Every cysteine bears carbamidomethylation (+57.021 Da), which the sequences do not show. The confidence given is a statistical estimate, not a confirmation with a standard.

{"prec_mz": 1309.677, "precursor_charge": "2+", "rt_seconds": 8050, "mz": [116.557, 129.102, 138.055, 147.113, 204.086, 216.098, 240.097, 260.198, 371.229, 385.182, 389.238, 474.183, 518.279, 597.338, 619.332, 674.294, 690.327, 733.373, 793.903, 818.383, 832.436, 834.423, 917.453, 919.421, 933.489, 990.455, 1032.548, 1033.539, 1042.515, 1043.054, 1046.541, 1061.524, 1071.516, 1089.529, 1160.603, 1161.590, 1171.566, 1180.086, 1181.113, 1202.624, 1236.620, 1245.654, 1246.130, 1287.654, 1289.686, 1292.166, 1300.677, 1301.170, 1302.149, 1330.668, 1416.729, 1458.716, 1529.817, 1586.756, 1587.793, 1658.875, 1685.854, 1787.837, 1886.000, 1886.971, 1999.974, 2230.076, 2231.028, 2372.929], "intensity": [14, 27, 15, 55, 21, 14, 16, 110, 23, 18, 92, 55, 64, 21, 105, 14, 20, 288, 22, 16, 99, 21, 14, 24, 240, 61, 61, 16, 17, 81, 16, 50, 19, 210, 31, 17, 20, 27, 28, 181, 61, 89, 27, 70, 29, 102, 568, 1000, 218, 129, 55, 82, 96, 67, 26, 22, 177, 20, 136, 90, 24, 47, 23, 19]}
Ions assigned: y1+ +K 147.11, y2+ +L 260.20, y3+ +E 389.24, y4+ +E 518.28, y5+ +T 619.33, y6+ +N 733.37, y7+ +V 832.44, y8+ +T 933.49, y9+ +V 1032.55, y10+ +Q 1160.60, y12+ +QQ 1416.73, y13+ +L 1529.82, y18++ 1043.05, y20++ +FE 1181.11, b5+ 690.33, b6+ +Q 818.38, b7+ +T 919.42, b8+ +A 990.46, b9+ +V 1089.53, b10+ +L 1202.62, b11+ +Q 1330.67, b12+ +Q 1458.72, b13++ +Q 793.90, b14+ +V 1685.85, b16+ +TV 1886.00, b19+ +NTE 2230.08, b20++ +E 1180.09, b21++ +L 1236.62, y1-H2O+ 129.10, y3-H2O+ 371.23, b2-H2O+ 240.10, b9-H2O+ 1071.52, b14-H2O++ 834.42, b18-NH3++ 1042.52, b20-NH3++ 1171.57, precursor-H2O++ 1300.68, precursor-NH3++ 1301.17, internal NT 216.10, internal QQQ 385.18, internal NTEE 474.18
Proposed peptides:
#1 EQFERQTAVLQQQVTVNTEELK 99%
Modifications: none
Calculated mass: 2617.3348 Da
Intensity explained: 81%
Taxon: Homo sapiens
Neutral mass: 2617.339 Da
Residues whose order the peaks leave open: E1-Q2, F3-E4

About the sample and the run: Organism of origin: Homo sapiens. Conditions of this sample: material: colorectal tissue, microdissected cells (FFPE); clinical group: adenoma. The peptides come from proteins digested with trypsin. Precursors were fragmented using HCD.